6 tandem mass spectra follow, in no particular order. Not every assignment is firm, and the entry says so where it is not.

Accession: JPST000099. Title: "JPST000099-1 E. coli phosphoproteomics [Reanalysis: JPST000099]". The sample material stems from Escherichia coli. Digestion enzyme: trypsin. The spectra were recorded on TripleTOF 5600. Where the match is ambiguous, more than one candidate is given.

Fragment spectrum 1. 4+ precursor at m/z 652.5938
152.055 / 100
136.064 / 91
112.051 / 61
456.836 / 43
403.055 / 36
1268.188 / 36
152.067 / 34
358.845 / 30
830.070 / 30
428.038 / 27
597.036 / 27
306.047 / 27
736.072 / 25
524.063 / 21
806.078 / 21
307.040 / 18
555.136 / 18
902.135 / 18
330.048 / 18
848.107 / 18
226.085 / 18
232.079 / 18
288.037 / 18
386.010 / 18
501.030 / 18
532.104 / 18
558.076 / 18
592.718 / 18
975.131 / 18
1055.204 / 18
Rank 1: no peptide assigned

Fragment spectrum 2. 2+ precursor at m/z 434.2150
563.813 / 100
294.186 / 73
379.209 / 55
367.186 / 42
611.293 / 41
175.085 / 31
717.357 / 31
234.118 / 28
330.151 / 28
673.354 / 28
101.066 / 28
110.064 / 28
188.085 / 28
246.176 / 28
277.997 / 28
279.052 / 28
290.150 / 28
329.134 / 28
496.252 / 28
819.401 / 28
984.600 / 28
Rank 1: not identified

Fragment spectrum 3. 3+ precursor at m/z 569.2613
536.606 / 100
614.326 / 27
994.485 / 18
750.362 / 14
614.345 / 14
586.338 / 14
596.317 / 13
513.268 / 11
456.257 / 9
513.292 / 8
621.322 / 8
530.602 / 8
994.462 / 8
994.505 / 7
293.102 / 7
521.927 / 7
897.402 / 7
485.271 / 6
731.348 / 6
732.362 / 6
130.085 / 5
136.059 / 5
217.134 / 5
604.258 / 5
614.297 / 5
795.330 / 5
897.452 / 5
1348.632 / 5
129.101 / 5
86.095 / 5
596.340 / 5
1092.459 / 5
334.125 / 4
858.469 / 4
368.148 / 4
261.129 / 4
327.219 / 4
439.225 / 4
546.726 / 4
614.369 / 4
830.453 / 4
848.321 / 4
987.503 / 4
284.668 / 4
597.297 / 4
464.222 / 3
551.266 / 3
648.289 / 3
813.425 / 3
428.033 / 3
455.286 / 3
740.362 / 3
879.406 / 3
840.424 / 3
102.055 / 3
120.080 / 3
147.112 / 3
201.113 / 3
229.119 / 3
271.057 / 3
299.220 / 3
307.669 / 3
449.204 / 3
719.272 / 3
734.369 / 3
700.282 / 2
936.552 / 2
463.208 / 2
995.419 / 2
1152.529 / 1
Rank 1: no peptide assigned

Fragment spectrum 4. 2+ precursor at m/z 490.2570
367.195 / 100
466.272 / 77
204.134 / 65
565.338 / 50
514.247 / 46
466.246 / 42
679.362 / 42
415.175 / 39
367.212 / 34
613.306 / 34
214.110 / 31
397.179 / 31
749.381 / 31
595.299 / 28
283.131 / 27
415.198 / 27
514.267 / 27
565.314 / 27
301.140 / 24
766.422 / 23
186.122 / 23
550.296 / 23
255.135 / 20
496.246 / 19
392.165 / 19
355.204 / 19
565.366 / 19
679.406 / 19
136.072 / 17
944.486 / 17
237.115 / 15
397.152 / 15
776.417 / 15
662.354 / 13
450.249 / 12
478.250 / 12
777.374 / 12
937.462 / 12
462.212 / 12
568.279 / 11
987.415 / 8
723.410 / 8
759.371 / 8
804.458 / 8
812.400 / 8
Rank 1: unidentified

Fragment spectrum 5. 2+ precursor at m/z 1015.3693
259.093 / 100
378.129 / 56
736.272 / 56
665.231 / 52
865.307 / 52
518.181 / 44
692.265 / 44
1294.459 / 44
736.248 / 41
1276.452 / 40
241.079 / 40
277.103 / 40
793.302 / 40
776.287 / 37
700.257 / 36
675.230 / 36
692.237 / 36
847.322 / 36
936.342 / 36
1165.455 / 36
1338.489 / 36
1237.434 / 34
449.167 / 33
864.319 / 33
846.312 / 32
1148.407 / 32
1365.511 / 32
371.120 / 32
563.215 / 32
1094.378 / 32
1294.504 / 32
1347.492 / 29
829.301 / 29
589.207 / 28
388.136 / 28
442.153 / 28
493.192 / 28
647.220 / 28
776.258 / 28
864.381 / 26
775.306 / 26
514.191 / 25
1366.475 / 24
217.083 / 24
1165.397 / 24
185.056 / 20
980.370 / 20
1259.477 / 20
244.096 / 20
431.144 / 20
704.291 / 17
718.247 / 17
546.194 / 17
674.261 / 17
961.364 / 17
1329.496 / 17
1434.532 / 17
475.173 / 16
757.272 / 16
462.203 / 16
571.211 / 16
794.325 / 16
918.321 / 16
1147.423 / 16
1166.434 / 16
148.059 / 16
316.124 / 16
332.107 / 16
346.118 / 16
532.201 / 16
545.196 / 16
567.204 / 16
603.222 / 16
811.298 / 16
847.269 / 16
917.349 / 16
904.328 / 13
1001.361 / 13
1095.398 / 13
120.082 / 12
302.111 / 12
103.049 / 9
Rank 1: unidentified

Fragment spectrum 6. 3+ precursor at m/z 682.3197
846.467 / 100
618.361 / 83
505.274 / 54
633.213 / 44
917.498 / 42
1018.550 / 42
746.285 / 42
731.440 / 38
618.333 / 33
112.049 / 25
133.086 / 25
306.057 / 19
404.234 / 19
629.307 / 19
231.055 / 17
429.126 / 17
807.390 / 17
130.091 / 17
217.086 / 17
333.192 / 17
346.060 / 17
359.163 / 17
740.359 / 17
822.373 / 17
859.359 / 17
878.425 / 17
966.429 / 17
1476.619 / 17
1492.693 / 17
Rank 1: unknown